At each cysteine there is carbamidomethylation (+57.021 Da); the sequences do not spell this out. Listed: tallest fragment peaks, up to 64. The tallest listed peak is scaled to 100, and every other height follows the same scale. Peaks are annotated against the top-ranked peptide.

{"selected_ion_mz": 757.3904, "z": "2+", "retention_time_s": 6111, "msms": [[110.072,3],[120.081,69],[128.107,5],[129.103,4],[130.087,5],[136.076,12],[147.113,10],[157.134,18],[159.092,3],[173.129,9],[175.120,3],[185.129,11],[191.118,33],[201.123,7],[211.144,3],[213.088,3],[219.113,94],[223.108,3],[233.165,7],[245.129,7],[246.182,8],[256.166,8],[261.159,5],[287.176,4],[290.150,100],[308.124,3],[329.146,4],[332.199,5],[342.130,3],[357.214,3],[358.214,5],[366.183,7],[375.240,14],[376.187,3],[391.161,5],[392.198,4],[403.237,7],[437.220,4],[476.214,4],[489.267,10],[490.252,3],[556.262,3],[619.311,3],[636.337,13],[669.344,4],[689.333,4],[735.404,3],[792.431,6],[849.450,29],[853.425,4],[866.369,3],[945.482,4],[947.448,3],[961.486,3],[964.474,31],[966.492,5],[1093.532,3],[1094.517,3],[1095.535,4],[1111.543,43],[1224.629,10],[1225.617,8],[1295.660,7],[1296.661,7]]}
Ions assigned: y1 (147.113) | y2 (246.182) | y4 (489.267) | y5 (636.337) | y6 (735.404) | y7 (792.431) | y8 (849.450) | y9 (964.474) | y10 (1111.543) | y11 (1224.629) | y12 (1295.660) | b2 (219.113) | b3 (290.150) | b4 (403.237) | y1-H2O (129.103) | y1-NH3 (130.087) | y3-H2O (357.214) | y5-NH3 (619.311) | y9-NH3 (947.448) | y10-H2O (1093.532) | y10-NH3 (1094.517) | a2 (191.118) | a4 (375.240) | internal AL-CO (157.134) | internal AL (185.129) | internal LF-CO (233.165) | internal AAL (256.166) | internal LF (261.159) | internal DGGV (329.146) | internal ALF (332.199) | internal LFD (376.187) | internal FNE (391.161) | imm F (120.081) | y12 isotope (1296.661)
Peptide: FAALFDGGVFNEVK - very strong
PTMs: none
Chemical formula: C72H104N16O20
Matched intensity: 81%
Bonds covered: 11 of 13
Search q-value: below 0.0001
Source protein: Acetyl-coenzyme A carboxylase carboxyl transferase subunit beta (accD, A1B3I5)
Location: 63-76

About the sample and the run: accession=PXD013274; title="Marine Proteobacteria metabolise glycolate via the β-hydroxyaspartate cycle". Sample origin: Paracoccus denitrificans PD1222. Proteolysis: trypsin. Which instrument? Q Exactive.